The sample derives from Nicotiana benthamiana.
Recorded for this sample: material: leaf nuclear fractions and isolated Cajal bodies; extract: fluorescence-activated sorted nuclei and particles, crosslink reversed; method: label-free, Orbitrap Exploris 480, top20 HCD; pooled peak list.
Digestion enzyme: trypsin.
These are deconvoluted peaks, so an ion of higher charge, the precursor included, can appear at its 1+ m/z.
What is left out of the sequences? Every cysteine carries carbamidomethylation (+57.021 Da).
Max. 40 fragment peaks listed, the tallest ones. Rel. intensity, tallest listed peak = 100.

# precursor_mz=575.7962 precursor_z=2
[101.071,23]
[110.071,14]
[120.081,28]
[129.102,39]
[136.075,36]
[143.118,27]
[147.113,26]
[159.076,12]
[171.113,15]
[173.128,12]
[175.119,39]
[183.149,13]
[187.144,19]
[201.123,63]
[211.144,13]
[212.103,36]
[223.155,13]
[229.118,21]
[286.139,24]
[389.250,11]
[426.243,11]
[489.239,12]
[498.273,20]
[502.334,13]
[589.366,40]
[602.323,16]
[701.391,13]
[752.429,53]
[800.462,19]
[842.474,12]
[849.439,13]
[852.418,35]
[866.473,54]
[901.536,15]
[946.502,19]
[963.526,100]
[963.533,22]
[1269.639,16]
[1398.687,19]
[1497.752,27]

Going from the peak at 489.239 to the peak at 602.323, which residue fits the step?
Observed difference: 113.084. Matching residue: leucine or isoleucine (L/I). Residue mass: 113.084.

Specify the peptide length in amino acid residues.
10 residues long.

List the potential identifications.
GLQSYIQADR, probability 95%

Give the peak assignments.
175.119,y1
489.239,y4
602.323,y5
852.418,y7
171.113,b2
143.118,a2
101.071,imm. Q
136.075,imm. Y
Further peaks fit a co-eluting peptide: ADPNYSLTIR [z=2] - y3 389.250, y4 502.334, y5 589.366, y6 752.429, y7 866.473, y8 963.526